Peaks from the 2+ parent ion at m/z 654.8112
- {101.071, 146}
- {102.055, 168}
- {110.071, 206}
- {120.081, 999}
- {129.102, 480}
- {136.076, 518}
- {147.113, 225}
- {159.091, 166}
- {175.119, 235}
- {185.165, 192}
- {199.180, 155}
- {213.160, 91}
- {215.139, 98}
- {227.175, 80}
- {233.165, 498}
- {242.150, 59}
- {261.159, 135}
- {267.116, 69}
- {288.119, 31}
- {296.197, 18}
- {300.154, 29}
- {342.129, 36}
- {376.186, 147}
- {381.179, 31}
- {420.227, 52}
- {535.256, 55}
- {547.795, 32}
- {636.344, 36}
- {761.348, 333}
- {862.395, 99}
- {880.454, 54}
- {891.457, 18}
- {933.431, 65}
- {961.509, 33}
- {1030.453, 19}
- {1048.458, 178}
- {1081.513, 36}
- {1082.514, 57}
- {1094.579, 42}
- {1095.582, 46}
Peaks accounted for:
mz,ion
102.055,E immonium
120.081,F immonium
129.102,y1-H2O
147.113,y1
233.165,a2
261.159,b2
288.119,int(DAT)
300.154,int(LDA)
342.129,int(PED)
376.186,b3
381.179,y6++
420.227,y3
535.256,y4
761.348,y6
862.395,y7
933.431,y8
1030.453,y9-H2O
1048.458,y9
Assignment: FLDATPEDC(cam)IK [confident]
Mods: carbamidomethylation on C9; Elemental formula: C57H89N13O20S; Precursor mass error: +0.8 ppm; Explained intensity: 60%; Backbone bonds with an ion: 7 of 10

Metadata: The digestion used trypsin. Instrument | Q Exactive HF.